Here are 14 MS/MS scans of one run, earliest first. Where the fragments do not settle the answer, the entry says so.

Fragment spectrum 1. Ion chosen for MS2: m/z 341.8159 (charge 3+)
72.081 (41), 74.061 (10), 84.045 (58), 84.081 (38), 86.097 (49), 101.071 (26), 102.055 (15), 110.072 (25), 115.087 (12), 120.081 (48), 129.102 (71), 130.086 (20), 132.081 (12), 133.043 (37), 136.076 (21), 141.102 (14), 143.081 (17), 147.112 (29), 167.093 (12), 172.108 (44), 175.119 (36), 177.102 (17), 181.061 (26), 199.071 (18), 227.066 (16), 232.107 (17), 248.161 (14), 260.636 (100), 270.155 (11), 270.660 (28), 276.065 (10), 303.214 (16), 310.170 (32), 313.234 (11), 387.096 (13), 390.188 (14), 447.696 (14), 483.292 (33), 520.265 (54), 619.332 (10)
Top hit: EDC(cam)VGC(cam)KR
Reliability: 0.99
Mods: carbamidomethylation on C3 and carbamidomethylation on C6; Calculated monoisotopic mass: 1022.4274 Da; Precursor error: -1.4 ppm; Share of listed intensity explained: 45%; Neutral mass: 1022.426 Da; Cleavage: one end was not made by the enzyme
Fragment ions: 260.636 y4 2+ | 84.045 imm. E-H2O | 520.265 y4 | 72.081 imm. V | 84.081 imm. K-NH3 | 133.043 imm. C(cam) | 175.119 y1 | 310.170 y5 2+ | 227.066 b2-H2O | 303.214 y2 | 102.055 a1 | 390.188 y6 2+ | 447.696 y7 2+ | 387.096 b3-H2O | 619.332 y5

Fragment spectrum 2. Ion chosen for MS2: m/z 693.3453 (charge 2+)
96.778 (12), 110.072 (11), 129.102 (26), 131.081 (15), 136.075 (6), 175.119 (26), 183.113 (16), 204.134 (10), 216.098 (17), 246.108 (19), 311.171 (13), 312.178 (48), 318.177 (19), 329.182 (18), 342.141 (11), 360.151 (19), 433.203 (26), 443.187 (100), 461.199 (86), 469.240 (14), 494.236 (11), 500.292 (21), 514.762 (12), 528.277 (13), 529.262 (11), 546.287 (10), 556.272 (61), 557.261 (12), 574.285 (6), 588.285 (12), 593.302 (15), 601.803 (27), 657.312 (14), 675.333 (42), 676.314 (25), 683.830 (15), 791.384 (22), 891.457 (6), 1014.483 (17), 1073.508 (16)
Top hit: AEGVHVGAVHDHR with an M+2 precursor
Reliability: 0.40
Not ruled out: another sequence or form, 0.60
Neutral mass: 1384.676 Da (M+2 peak)
Fragment ions: 312.178 y2 | 175.119 y1 | 791.384 y7 | 683.830 precursor-NH3 2+ | 593.302 b6 | 110.072 imm. H | 494.236 b5

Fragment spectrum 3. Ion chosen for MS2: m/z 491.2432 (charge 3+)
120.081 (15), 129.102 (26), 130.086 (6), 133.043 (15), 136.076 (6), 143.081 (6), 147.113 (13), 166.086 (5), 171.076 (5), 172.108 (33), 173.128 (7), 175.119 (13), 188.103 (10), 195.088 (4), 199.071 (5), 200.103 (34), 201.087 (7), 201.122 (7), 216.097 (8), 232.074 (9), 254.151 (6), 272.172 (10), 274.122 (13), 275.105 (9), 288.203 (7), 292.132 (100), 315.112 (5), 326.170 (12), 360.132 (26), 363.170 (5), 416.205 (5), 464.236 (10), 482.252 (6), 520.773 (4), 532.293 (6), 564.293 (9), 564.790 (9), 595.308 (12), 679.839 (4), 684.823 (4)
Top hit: NTESLGM(ox)KP(ox)TAYK
Reliability: 0.60
Not ruled out: another sequence or form, 0.40
Neutral mass: 1470.708 Da
Fragment ions: 129.102 y1-H2O | 147.113 y1 | 595.308 y5 | 464.236 y8 2+ | 188.103 a2 | 564.790 y10 2+ 13C | 564.293 y10 2+ | 216.097 b2 | 532.293 y10-CH4SO 2+ | 136.076 imm. Y | 482.252 y4 | 130.086 y1-NH3 | 199.071 b2-NH3 | 520.773 y9 2+

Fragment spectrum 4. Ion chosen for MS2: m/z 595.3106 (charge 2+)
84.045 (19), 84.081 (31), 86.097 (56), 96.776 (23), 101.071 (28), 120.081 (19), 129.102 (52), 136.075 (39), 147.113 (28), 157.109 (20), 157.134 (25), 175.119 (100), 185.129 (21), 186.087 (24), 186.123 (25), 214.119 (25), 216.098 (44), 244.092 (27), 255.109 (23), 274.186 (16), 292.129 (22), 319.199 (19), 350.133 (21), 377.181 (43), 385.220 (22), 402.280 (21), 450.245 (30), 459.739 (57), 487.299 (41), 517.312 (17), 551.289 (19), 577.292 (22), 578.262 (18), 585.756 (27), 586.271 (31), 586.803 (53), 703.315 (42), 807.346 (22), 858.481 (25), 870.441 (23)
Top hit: RYPGNDAIQR
Reliability: 0.45
Not ruled out: another sequence or form, 0.55
Neutral mass: 1188.607 Da
Fragment ions: 175.119 y1 | 86.097 imm. L/I | 586.803 precursor-NH3 2+ | 703.315 b6 | 487.299 y4 | 136.075 imm. Y | 101.071 imm. Q | 870.441 y8 | 157.109 y1-H2O | 84.045 imm. Q-NH3

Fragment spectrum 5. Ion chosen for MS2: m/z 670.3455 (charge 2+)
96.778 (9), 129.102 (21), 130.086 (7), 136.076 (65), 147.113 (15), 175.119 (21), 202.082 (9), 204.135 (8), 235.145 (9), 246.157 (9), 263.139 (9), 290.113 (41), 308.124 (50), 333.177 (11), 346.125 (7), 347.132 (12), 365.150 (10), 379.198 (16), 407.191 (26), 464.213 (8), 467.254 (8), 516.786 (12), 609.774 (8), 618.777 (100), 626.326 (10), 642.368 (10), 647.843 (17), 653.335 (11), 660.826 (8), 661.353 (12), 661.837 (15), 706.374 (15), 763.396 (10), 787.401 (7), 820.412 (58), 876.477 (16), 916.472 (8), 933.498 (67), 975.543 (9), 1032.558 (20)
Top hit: GSYVLNSTK(cam)GEK
Reliability: 0.65
Not ruled out: GSYVLNSTKGE(cam)K, 0.10; another sequence or form, 0.25
The peaks do not settle the modification site.
Neutral mass: 1338.676 Da
Fragment ions, taking the likeliest candidate: 933.498 y8 | 136.076 imm. Y | 820.412 y7 | 308.124 b3 | 290.113 b3-H2O | 407.191 b4 | 129.102 y1-H2O | 1032.558 y9 | 379.198 a4 | 706.374 y6 | 147.113 y1 | 661.837 precursor-NH3 2+ | 516.786 y9 2+ | 333.177 y3 | 235.145 internal YV-CO | 202.082 internal NS | 263.139 internal YV | 467.254 y8 2+ | 916.472 y8-NH3 | 130.086 y1-NH3

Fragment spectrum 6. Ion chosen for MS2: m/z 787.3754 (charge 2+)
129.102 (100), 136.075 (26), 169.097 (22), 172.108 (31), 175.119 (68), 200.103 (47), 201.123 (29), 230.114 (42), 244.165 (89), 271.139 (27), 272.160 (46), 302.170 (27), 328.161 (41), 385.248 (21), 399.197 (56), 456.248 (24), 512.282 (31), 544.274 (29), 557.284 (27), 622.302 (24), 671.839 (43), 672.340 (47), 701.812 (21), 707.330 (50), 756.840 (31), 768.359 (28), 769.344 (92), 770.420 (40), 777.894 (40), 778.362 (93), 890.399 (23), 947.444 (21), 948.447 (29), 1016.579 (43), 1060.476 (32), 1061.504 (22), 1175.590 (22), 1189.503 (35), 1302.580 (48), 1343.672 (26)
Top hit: (cam)-TILEAAQEDDQQR
Reliability: 0.30
Not ruled out: another sequence or form, 0.70
Neutral mass: 1572.736 Da
Fragment ions: 778.362 precursor-H2O 2+ | 244.165 a2 | 175.119 y1 | 1302.580 y11 | 272.160 b2 | 1189.503 y10 | 1060.476 y9 | 271.139 internal AAQ | 385.248 b3

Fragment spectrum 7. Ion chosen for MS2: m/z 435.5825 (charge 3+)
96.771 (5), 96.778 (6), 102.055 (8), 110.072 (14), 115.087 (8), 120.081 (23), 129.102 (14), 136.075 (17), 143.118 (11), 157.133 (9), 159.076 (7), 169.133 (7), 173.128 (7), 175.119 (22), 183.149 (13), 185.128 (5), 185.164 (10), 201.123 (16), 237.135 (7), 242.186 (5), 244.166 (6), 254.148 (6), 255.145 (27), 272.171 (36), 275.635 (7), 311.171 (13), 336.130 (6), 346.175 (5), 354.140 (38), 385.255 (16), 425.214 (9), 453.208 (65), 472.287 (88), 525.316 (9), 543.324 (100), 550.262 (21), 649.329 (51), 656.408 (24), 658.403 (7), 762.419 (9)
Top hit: TDHVPVIASLPR
Reliability: 0.99
Mods: none; Calculated monoisotopic mass: 1303.7248 Da; Precursor error: +0.6 ppm; Share of listed intensity explained: 78%; Neutral mass: 1303.726 Da; Cleavage: one end was not made by the enzyme
Fragment ions: 543.324 y5 | 472.287 y4 | 453.208 b4 | 649.329 b6 | 354.140 b3 | 272.171 y2 | 255.145 y2-NH3 | 656.408 y6 | 175.119 y1 | 550.262 b5 | 385.255 y3 | 201.123 internal SL | 110.072 imm. H | 425.214 a4 | 762.419 b7 | 157.133 internal IA-CO | 525.316 y5-H2O | 173.128 internal SL-CO | 159.076 internal AS | 275.635 b5 2+ | 237.135 internal HV | 336.130 b3-H2O | 185.128 internal IA

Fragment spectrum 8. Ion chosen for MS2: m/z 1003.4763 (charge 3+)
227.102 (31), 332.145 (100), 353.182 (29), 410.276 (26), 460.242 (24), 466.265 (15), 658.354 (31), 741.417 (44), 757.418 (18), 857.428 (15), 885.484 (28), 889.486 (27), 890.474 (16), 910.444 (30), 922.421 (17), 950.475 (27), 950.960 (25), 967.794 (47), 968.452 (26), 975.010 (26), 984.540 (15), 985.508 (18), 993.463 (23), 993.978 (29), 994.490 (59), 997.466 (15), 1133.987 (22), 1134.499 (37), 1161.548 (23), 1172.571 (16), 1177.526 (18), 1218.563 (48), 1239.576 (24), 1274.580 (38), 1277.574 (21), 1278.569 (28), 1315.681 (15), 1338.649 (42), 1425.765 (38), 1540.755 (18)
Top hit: YDSGELKEAGPAGC(cam)DSDKC(cam)LLPLAKPES with an M+1 precursor
Reliability: 0.60
Not ruled out: another sequence or form, 0.40
Neutral mass: 3007.407 Da (M+1 peak)
Fragment ions: 332.145 y3 | 1218.563 b12 | 741.417 y7 | 1338.649 b25 2+ | 1274.580 b24 2+ | 910.444 y26 3+ | 410.276 internal PLAK | 460.242 y4 | 993.463 b9 | 1133.987 b21 2+ | 922.421 b8 | 997.466 precursor-NH3 3+

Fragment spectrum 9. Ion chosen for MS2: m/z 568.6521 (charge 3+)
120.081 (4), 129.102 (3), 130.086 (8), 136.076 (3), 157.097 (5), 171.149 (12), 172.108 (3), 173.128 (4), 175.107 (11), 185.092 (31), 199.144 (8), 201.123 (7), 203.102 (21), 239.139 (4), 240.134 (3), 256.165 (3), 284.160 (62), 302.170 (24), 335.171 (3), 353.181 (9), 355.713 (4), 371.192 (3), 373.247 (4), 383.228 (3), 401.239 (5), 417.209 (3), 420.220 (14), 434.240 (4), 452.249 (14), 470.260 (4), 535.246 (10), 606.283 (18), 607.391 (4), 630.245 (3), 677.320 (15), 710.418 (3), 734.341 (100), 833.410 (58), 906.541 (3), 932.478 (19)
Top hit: (cam)-AADSNNLQILPHILK
Reliability: 0.35
Not ruled out: another sequence or form, 0.65
Neutral mass: 1702.934 Da
Fragment ions: 130.086 y1-NH3 | 607.391 y5 | 129.102 y1-H2O | 172.108 a2 | 630.245 b6

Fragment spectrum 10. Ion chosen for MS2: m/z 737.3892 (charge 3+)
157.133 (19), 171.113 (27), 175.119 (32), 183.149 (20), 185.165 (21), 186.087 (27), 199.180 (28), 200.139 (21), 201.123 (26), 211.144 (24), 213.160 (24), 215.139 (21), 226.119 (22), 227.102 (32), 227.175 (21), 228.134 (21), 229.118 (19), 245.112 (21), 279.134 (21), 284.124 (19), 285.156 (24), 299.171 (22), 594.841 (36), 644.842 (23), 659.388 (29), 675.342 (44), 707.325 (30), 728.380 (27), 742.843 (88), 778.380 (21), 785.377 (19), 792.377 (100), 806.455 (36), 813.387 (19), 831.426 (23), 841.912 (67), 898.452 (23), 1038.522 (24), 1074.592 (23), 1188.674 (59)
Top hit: LGPEGREEGISC(cam)QAVVLLGQP with an M+1 precursor
Reliability: 0.90
Mods: carbamidomethylation on C12; Calculated monoisotopic mass: 2208.1209 Da; Share of listed intensity explained: 38%; Neutral mass: 2209.146 Da (M+1 peak)
Fragment ions: 792.377 b15 2+ | 742.843 b14 2+ | 841.912 b16 2+ | 227.102 y2-NH3 | 707.325 b13 2+ | 171.113 b2 | 1038.522 b10 | 898.452 b17 2+ | 299.171 internal QAV | 226.119 y2-H2O | 284.124 y3-NH3

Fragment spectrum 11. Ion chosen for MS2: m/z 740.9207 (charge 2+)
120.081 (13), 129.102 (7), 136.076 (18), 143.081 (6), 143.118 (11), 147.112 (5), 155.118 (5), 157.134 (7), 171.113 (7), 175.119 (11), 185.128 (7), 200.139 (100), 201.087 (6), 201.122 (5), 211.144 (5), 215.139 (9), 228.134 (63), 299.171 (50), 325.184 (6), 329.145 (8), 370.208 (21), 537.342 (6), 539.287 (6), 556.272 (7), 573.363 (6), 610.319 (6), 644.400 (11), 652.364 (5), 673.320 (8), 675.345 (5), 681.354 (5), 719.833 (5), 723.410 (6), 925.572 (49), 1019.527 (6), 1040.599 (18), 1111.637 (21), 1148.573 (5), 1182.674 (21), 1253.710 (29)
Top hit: (cam)-GLAAADPAIAALIEK
Reliability: 0.70
Not ruled out: another sequence or form, 0.30
Neutral mass: 1479.827 Da
Fragment ions: 200.139 a2 | 228.134 b2 | 299.171 b3 | 925.572 y9 | 1253.710 y13 | 1182.674 y12 | 1111.637 y11 | 370.208 b4 | 1040.599 y10 | 644.400 y6 | 329.145 internal AAAD | 157.134 internal LA-CO | 129.102 y1-H2O | 556.272 b6 | 185.128 internal LA | 537.342 internal PAIAAL | 573.363 y5 | 143.081 internal AA | 147.112 y1

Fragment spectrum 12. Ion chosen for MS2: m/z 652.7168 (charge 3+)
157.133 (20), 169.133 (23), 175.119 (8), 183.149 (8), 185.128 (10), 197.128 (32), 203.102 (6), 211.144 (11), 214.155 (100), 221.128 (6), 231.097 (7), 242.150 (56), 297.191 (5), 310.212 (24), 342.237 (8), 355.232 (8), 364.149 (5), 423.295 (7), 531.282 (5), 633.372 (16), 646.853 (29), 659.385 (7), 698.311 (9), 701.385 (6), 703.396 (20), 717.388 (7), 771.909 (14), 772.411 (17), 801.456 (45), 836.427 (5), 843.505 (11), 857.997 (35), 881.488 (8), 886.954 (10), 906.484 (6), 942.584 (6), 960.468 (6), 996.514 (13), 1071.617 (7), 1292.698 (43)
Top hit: (cam)-AILPVLPAKDTFPYVVR
Reliability: 0.65
Not ruled out: another sequence or form, 0.35
Neutral mass: 1955.129 Da
Fragment ions: 214.155 a2 | 242.150 b2 | 801.456 y14 2+ | 1292.698 y11 | 857.997 y15 2+ | 197.128 internal PV | 646.853 y11 2+ | 310.212 internal LPV | 169.133 internal PV-CO | 703.396 y12 2+ | 633.372 y5 | 996.514 y8 | 211.144 internal LP | 881.488 y7 | 175.119 y1 | 183.149 internal LP-CO | 355.232 b3 | 423.295 internal ILPV | 364.149 internal DTF | 297.191 internal PAK

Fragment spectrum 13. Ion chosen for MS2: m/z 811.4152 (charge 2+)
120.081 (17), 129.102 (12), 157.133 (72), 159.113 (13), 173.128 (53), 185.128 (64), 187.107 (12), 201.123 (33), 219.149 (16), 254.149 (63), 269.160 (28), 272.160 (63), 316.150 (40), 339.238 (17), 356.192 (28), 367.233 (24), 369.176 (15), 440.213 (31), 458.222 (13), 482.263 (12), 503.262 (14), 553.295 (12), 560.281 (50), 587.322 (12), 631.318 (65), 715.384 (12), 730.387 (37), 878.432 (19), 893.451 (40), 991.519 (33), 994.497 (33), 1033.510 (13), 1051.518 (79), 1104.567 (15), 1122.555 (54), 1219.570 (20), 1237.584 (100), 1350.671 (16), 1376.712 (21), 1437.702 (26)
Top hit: ALSIDAGTYVAGFSHL
Reliability: 0.99
Mods: none; Calculated monoisotopic mass: 1620.8148 Da; Precursor error: +0.7 ppm; Share of listed intensity explained: 81%; Neutral mass: 1620.816 Da; Cleavage: one end was not made by the enzyme
Fragment ions: 1237.584 y12 | 1051.518 y10 | 157.133 a2 | 631.318 y6 | 185.128 b2 | 272.160 b3 | 254.149 b3-H2O | 1122.555 y11 | 173.128 internal LS-CO | 560.281 y5 | 893.451 y8 | 316.150 internal SID | 730.387 y7 | 994.497 y9 | 201.123 internal LS | 356.192 y3 | 269.160 y2 | 1437.702 y14 | 367.233 b4-H2O | 1219.570 y12-H2O | 120.081 imm. F | 1350.671 y13 | 503.262 y4 | 1033.510 y10-H2O | 482.263 b5-H2O | 553.295 b6-H2O

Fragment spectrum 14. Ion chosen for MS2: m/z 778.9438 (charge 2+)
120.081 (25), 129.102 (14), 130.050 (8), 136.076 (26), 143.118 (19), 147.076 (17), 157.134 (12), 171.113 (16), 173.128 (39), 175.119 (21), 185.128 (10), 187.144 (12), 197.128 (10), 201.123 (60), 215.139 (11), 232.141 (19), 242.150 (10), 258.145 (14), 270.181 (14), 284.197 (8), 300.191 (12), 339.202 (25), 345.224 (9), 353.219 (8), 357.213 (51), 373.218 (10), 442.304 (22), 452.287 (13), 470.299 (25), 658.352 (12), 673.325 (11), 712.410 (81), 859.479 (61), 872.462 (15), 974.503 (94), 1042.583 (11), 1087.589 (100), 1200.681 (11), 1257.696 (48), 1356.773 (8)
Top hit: SLVGIIDFPQAAIGR
Reliability: 0.99
Mods: none; Calculated monoisotopic mass: 1555.8722 Da; Precursor error: +0.5 ppm; Share of listed intensity explained: 82%; Neutral mass: 1555.873 Da; Cleavage: one end was not made by the enzyme
Fragment ions: 1087.589 y10 | 974.503 y9 | 712.410 y7 | 859.479 y8 | 201.123 b2 | 357.213 b4 | 1257.696 y12 | 173.128 a2 | 120.081 imm. F | 470.299 b5 | 339.202 b4-H2O | 442.304 a5 | 175.119 y1 | 232.141 y2 | 143.118 internal GI-CO | 171.113 internal GI | 270.181 internal LVG | 452.287 b5-H2O | 157.134 internal AI-CO | 300.191 b3 | 1200.681 y11 | 242.150 internal AIG | 185.128 internal AI | 345.224 y3 | 284.197 internal GII | 1356.773 y13

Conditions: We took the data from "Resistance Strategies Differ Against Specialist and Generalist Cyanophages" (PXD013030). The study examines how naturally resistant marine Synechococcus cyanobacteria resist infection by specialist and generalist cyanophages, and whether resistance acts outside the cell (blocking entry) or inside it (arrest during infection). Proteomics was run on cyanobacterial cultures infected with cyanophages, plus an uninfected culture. Recorded for this sample: organism: Synechococcus; treatment: cyanophage infection. Digestion of the proteins employed trypsin. For these measurements the instrument was Q Exactive and fragmentation was done by HCD.